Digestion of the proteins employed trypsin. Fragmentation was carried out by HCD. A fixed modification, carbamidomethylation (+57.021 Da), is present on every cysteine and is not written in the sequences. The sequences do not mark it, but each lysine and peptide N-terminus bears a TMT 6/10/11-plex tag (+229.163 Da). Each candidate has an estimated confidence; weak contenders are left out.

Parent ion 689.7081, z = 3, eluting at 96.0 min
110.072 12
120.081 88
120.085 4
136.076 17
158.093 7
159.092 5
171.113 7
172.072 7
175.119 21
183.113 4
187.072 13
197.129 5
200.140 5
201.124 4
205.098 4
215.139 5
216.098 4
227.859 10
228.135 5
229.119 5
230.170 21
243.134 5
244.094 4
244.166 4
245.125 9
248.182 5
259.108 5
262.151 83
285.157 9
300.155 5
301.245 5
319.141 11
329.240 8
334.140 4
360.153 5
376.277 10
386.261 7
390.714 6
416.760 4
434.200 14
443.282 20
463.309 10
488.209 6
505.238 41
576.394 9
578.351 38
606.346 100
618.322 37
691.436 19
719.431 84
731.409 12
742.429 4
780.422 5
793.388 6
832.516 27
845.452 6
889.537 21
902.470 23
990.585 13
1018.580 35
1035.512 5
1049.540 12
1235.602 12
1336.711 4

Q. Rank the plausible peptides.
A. VGGYILGEFGNLIAGDSR - 99%

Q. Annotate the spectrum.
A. 606.35 b4 | 120.08 F immonium | 719.43 b5 | 262.15 y2 | 505.24 y5 | 578.35 a4 | 618.32 y6 | 1018.58 b8 | 832.52 b6 | 902.47 y9 | 175.12 y1 | 889.54 b7 | 230.17 tag ion | 443.28 b3 | 691.44 a5 | 136.08 Y immonium | 434.20 y4 | 990.59 a8 | 187.07 GE internal | 1235.60 y12 | 731.41 y7 | 1049.54 y10 | 319.14 FGN internal | 245.13 y2-NH3 | 285.16 GNL internal | 329.24 b1 | 158.09 y1-NH3 | 171.11 LG internal | 172.07 GN internal | 386.26 b2 | 845.45 y8 | 488.21 y5-NH3 | 300.16 LGE internal | 228.14 NL internal | 360.15 y3-NH3 | 301.25 a1 | 200.14 NL-CO internal | 1336.71 b11 | 244.09 AGD internal | 334.14 GEF internal | 205.10 FG internal